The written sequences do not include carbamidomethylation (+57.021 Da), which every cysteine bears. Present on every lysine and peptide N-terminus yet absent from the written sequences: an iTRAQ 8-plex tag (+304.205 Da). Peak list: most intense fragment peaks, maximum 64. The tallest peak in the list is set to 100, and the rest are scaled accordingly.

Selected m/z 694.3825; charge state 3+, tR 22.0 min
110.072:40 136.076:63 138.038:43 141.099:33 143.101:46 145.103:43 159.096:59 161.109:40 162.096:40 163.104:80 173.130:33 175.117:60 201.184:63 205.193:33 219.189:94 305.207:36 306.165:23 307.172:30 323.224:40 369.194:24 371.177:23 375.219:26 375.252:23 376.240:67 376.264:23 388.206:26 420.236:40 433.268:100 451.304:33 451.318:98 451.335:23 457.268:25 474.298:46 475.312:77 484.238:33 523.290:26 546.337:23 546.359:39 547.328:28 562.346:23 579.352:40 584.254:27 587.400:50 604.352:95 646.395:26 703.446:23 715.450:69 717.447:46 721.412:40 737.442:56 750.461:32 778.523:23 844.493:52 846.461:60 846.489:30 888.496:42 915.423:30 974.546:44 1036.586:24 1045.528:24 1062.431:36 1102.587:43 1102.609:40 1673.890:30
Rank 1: AVELEQAGIESAQK
Confidence: 99%
Alternatives: none close
Modified residues: only the fixed ones
Share of listed intensity explained: 20%
Backbone bonds with an ion: 9 of 13
Measured neutral mass: 2080.126 Da
Labelled peaks:
451.32,y(1)
604.35,b(3)
475.31,b(2)
737.44,y(4)
717.45,b(4)
974.55,b(6)
1102.61,b(8)
846.49,b(5)
1036.59,y(7)
562.35,y(2)-NH3

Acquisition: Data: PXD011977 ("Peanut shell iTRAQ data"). The origin of the sample is Arachis hypogaea. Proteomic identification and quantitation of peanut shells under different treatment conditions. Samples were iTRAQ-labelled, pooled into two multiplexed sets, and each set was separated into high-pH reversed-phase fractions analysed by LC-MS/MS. The sample: run type: fraction series; material: shell; extract: high-pH reversed-phase peptide fraction; itraq channels: mixed treatment conditions. The proteins underwent trypsin digestion. Instrument: TripleTOF 5600.